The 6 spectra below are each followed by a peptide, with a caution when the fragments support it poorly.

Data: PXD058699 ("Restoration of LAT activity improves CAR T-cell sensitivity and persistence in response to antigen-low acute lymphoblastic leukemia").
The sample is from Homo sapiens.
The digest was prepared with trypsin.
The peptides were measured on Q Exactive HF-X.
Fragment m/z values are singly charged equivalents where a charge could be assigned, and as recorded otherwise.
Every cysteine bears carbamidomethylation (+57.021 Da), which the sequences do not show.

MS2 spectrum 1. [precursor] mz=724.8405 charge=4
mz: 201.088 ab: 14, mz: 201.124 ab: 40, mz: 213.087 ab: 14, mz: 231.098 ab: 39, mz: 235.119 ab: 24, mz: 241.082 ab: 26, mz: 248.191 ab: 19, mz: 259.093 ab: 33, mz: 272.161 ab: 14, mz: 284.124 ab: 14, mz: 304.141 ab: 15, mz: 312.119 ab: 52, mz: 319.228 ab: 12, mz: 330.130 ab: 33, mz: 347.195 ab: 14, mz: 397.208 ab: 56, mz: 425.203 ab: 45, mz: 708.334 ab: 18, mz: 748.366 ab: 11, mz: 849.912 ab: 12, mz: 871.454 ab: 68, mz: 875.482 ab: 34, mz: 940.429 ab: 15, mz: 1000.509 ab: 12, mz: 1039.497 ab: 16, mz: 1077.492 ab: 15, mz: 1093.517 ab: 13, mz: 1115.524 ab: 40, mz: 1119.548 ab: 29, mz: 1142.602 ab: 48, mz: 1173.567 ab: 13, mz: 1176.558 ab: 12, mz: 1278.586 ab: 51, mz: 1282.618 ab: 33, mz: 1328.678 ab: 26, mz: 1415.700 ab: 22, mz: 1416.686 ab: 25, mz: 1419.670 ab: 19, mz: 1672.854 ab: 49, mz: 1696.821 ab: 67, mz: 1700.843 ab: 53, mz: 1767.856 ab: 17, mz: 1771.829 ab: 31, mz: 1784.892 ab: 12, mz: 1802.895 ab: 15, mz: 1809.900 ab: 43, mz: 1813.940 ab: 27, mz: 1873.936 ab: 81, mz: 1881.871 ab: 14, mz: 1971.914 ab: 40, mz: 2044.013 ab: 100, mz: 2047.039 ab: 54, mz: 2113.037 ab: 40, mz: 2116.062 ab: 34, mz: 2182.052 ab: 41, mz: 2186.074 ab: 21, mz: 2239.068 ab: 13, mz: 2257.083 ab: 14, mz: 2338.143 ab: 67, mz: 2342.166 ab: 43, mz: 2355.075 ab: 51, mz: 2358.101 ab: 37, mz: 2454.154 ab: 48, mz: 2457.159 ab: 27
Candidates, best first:
1. EEALVGSS(+79.97)PHLPALHYDEPAENLAEK (more likely than not)
2. EEALVGS(+79.97)SPHLPALHYDEPAENLAEK (less likely)
These differ only in where the modification sits.
Species: Homo sapiens
Peak annotations (best match): y3 +AEK (347.195), y8 (871.454), y9 +E (1000.509), y10 +D (1115.524), y11 +Y (1278.586), y12++ +H (708.334), y15 +PAL (1696.821), y16 +L (1809.900), y18 +PH (2044.013), y21 +GSS(+79.97) (2355.075), y22 +V (2454.154), b2 +EE (259.093), b3 +A (330.130), y19-H3PO4 (2113.037), y21-H3PO4 (2257.083), b2-H2O (241.082), b3-H2O (312.119), b4-H2O (425.203), a2 (231.098)

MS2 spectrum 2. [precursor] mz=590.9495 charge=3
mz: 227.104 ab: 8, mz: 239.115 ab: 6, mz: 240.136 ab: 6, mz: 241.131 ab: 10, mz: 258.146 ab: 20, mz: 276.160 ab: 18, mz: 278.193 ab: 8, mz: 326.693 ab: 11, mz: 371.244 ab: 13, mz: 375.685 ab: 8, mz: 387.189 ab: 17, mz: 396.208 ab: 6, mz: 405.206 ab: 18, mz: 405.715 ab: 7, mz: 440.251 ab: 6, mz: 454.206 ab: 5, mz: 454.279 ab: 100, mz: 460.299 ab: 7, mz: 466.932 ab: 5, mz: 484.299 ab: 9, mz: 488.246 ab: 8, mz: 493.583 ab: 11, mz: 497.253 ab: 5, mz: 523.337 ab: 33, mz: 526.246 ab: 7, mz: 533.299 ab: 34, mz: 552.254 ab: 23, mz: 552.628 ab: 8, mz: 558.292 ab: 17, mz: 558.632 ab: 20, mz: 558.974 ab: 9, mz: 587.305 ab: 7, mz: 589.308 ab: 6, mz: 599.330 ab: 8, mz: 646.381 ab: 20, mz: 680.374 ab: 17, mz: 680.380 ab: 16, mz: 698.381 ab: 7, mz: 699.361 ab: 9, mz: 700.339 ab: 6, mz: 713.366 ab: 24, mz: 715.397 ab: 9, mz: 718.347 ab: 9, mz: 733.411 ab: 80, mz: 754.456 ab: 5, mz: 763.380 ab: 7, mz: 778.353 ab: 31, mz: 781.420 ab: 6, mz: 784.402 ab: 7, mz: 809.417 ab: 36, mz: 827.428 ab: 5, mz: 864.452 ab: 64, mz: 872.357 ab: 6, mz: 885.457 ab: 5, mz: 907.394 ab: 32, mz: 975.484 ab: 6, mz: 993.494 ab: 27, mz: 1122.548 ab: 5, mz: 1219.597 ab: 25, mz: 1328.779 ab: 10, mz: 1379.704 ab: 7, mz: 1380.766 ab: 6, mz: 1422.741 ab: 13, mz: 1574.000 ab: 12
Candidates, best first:
1. TRIT(+79.97)PEEMSLKEEK (almost certain)
Mods: phosphorylation on T4
Theoretical neutral mass: 1769.8271 Da
Precursor mass error: -0.2 ppm
Share of listed intensity explained: 66%
Species: Homo sapiens
Stretches of unproven order: T1-I3, E13-K14
Peak annotations: y2 +EK (276.160), y3 +E (405.206), y4 +K (533.299), y5 +L (646.381), y6 +S (733.411), y7 +M (864.452), y8 +E (993.494), y8++ (497.253), y9 +E (1122.548), y10 +P (1219.597), b3 +TRI (371.244), b4 +T(+79.97) (552.254), b6 +PE (778.353), b7 +E (907.394), b7++ (454.206), y2-H2O (258.146), y3-H2O (387.189), y6-H2O (715.397), y8-H2O (975.484), y8-H2O++ (488.246), b2-NH3 (241.131), b4-H3PO4 (454.279), b6-H3PO4 (680.374), b7-H3PO4 (809.417), b12-H3PO4++ (699.361), parent-H3PO4+++ (558.292), PE internal (227.104)

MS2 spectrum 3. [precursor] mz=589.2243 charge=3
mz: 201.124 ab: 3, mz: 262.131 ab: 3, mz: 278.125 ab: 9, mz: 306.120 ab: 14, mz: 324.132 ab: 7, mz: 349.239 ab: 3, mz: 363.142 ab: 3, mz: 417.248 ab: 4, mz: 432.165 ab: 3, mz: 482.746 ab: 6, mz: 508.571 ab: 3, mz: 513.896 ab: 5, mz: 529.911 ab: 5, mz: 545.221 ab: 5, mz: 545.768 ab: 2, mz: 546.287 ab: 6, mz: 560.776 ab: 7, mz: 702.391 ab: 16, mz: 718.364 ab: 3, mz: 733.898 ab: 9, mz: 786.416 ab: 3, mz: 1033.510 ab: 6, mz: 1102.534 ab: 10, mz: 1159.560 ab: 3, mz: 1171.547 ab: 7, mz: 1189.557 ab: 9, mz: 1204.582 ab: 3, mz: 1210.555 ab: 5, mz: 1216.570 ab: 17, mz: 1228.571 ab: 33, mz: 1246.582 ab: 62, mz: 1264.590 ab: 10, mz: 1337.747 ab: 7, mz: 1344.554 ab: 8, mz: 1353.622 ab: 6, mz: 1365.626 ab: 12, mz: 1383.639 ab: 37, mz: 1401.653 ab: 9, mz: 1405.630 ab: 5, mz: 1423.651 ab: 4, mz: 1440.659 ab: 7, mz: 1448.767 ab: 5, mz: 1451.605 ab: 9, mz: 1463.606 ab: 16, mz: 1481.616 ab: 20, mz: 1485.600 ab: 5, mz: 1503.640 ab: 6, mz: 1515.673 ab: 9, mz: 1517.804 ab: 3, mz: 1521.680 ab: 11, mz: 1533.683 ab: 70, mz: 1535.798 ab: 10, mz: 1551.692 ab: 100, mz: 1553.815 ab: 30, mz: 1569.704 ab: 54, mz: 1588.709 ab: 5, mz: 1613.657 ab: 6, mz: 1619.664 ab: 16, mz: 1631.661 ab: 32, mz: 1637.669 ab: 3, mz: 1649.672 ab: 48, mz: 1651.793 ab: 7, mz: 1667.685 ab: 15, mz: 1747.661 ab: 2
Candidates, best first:
1. EGHGS(+79.97)SS(+79.97)FDRELER (about even)
2. EGHGS(+79.97)S(+79.97)SFDRELER (less likely)
These differ only in where the modification sits.
Species: Homo sapiens
Peak annotations (best match): y3 +LER (417.248), y4 +E (546.287), y5 +R (702.391), y7++ +FD (482.746), b3 +EGH (324.132), y8-H3PO4 (1033.510), y9-H3PO4++ (560.776), y11-H3PO4 (1344.554), y12-H3PO4 (1481.616), b3-H2O (306.120), b4-H2O (363.142)

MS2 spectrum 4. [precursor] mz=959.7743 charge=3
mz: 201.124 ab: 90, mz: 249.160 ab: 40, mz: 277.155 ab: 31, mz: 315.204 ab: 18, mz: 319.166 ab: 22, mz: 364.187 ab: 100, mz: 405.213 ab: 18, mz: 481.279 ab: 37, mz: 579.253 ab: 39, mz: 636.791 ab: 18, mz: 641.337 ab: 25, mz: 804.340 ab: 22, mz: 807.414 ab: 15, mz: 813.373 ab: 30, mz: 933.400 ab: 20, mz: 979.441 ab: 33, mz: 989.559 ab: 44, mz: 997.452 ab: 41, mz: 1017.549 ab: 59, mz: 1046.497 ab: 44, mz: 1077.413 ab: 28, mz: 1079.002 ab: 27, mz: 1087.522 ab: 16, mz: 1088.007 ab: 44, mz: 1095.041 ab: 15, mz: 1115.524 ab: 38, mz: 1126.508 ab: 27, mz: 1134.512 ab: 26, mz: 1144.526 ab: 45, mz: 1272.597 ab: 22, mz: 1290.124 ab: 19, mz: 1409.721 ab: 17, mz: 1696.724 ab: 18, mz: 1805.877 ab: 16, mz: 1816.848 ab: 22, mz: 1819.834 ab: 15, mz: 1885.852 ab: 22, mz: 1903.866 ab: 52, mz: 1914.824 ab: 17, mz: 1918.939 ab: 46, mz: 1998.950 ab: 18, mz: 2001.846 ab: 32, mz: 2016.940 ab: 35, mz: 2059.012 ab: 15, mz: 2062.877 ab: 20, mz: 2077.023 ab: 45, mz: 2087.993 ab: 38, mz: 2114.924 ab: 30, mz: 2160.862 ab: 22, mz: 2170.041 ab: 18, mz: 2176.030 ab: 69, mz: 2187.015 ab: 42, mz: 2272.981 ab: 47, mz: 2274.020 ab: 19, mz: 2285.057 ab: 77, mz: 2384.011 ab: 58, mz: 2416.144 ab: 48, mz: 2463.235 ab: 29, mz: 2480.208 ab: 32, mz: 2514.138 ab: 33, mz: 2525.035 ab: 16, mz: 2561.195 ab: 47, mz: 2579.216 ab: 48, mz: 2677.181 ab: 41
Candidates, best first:
1. TVYLQSALSSSTSAEKFPS(+79.97)PHPS(+79.97)PAK (about even)
2. TVYLQSALSSSTS(+79.97)AEKFPSPHPS(+79.97)PAK (less likely)
3. TVYLQSALSSS(+79.97)TSAEKFPSPHPS(+79.97)PAK (less likely)
4. TVYLQSALSSST(+79.97)SAEKFPSPHPS(+79.97)PAK (less likely)
These differ only in where the modification sits.
Species: Homo sapiens
Peak annotations (best match): y3 +PAK (315.204), y5 +PS(+79.97) (579.253), y7 +PH (813.373), y9 +PS(+79.97) (1077.413), y17 (1914.824), y18 +S (2001.846), y19 +L (2114.924), y21 +SA (2272.981), y23 +LQ (2514.138), y24 +Y (2677.181), b2 +TV (201.124), b3 +Y (364.187), y5-H3PO4 (481.279), y9-H3PO4 (979.441), y10-H3PO4 (1126.508), y17-H3PO4 (1816.848), y18-H3PO4 (1903.866), y19-H3PO4 (2016.940), y20-H3PO4 (2087.993), y21-H3PO4++ (1088.007), y22-NH3 (2384.011), y23-H3PO4 (2416.144), y24-H3PO4 (2579.216), y24-H3PO4++ (1290.124), YL-CO internal (249.160), YL internal (277.155), YLQ internal (405.213)

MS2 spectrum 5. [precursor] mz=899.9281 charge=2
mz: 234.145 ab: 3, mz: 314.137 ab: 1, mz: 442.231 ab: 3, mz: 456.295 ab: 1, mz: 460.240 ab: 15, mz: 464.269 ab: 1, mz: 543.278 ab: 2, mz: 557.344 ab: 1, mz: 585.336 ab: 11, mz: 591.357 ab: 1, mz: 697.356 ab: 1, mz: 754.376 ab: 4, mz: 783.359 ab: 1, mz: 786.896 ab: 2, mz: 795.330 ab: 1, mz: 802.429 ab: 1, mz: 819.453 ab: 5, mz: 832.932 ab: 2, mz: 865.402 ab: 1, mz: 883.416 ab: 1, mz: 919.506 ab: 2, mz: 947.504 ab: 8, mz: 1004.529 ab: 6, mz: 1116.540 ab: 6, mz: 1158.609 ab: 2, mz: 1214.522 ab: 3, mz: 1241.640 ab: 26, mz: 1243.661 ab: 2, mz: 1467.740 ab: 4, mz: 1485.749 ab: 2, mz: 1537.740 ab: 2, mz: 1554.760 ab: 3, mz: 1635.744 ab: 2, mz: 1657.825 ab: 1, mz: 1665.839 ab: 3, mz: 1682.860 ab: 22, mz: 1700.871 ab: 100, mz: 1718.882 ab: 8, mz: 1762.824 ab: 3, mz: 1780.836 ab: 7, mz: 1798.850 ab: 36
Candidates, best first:
1. RVSLEPHQGPGT(+79.97)PESK (almost certain)
Mods: phosphorylation on T12
Theoretical neutral mass: 1797.8411 Da
Precursor mass error: +0.3 ppm
Share of listed intensity explained: 48%
Species: Homo sapiens
Stretches of unproven order: R1-L4, P6-H7, P10-G11, P13-E14, S15-K16
Peak annotations: y2 +SK (234.145), y4 +PE (460.240), y7 +PGT(+79.97) (795.330), y11 (1214.522), b4 (456.295), b5 +E (585.336), b7 +PH (819.453), b8 +Q (947.504), b9 +G (1004.529), b11 +PG (1158.609), b14++ +T(+79.97)PE (783.359), y4-H2O (442.231), y5-H3PO4 (543.278), y7-H3PO4 (697.356), y8-H3PO4 (754.376), y11-H3PO4 (1116.540), b7-NH3 (802.429), b12-H3PO4 (1241.640), b14-H3PO4 (1467.740), b15-H3PO4 (1554.760), a5 (557.344), a8 (919.506), parent (1798.850), PES internal (314.137)

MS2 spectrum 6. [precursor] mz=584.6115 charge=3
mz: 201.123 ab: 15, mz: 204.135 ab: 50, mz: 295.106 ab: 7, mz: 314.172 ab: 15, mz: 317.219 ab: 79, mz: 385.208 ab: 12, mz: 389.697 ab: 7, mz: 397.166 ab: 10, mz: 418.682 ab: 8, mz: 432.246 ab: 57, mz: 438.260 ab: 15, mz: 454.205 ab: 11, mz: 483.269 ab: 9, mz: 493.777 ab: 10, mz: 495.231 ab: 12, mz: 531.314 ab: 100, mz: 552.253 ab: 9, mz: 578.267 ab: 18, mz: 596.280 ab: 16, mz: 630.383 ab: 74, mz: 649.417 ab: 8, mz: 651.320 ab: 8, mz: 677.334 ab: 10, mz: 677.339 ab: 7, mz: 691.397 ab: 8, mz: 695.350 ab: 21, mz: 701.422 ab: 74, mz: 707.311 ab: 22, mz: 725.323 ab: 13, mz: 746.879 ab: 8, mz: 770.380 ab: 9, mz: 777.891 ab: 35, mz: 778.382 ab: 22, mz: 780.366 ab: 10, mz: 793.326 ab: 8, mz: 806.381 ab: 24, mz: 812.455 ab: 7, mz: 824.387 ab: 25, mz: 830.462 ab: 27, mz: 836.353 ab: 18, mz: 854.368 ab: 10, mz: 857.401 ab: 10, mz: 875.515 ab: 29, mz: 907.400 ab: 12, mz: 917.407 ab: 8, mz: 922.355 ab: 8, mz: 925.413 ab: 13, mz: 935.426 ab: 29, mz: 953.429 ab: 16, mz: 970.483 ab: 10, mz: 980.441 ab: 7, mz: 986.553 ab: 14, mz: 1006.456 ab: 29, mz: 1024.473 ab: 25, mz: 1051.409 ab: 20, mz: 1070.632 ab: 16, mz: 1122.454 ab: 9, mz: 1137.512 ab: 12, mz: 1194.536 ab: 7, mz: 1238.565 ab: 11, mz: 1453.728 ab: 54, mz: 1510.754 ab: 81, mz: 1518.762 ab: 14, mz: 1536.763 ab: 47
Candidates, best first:
1. VTS(+79.97)RGPDEEAVVDLGK (highly likely)
2. VT(+79.97)SRGPDEEAVVDLGK (less likely)
These differ only in where the modification sits.
Mods: phosphorylation on S3
Theoretical neutral mass: 1750.8139 Da
Precursor mass error: -0.7 ppm
Share of listed intensity explained: 53%
Species: Homo sapiens
Stretches of unproven order: V1-T2, S3-D7, G15-K16
Peak annotations (best match): y2 +GK (204.135), y3 +L (317.219), y4 +D (432.246), y5 +V (531.314), y6 +V (630.383), y7 +A (701.422), y8 +E (830.462), b2 +VT (201.123), b7 (793.326), b7++ (397.166), b9 +EE (1051.409), b10 +A (1122.454), y8-H2O (812.455), y14-H3PO4 (1453.728), y15-H3PO4++ (777.891), b5-H3PO4 (483.269), b7-H3PO4 (695.350), b8-H3PO4 (824.387), b9-H3PO4 (953.429), b10-H3PO4 (1024.473), VVD internal (314.172), AVVD internal (385.208)